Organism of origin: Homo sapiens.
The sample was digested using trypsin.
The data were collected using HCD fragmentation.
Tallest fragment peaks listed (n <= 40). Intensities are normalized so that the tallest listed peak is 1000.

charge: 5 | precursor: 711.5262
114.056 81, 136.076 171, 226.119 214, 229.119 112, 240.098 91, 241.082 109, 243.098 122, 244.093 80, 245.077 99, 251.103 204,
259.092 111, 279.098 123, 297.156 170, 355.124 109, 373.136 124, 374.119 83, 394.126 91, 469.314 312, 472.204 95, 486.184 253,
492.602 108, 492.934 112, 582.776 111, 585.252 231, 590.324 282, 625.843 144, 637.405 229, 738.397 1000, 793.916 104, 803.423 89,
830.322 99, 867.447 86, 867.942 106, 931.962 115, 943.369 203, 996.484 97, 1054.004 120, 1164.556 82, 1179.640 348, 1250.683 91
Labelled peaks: 469.314: y4 | 637.405: y6 | 1179.640: y11 | 590.324: y11^2+ | 1250.683: y12 | 625.843: y12^2+ | 738.397: y14^2+ | 492.602: y14^3+ | 867.447: y16^2+ | 931.962: y17^2+ | 996.484: y18^2+ | 1054.004: y19^2+ | 114.056: b1 | 243.098: b2 | 486.184: b4 | 585.252: b5 | 943.369: b8 | 793.916: y15-H2O^2+ | 226.119: int PQ | 229.119: int VE | 241.082: int EE-H2O | 244.093: int QD | 245.077: int DE | 251.103: int DY-CO | 259.092: int EE | 279.098: int DY | 297.156: int PQA | 355.124: int EQD-H2O | 373.136: int EQD | 374.119: int DEE | 394.126: int DYD | 472.204: int EQDV | 136.076: imm. Y | 492.934: y14^3+ iso1 | 867.942: y16^2+ iso1
Ranked matches:
* [+42.0106]-AEQDVENDLLDYDEEEEPQAPQESTPAPPKK, 90%
Mods: acetylation on the N-terminus
Precursor error: +1.2 ppm
Cleavages seen: 14 of 30
Protein: ATP-dependent RNA helicase DDX39A (DDX39A, O00148)
Taxon: Homo sapiens
Observed mass: 3552.595 Da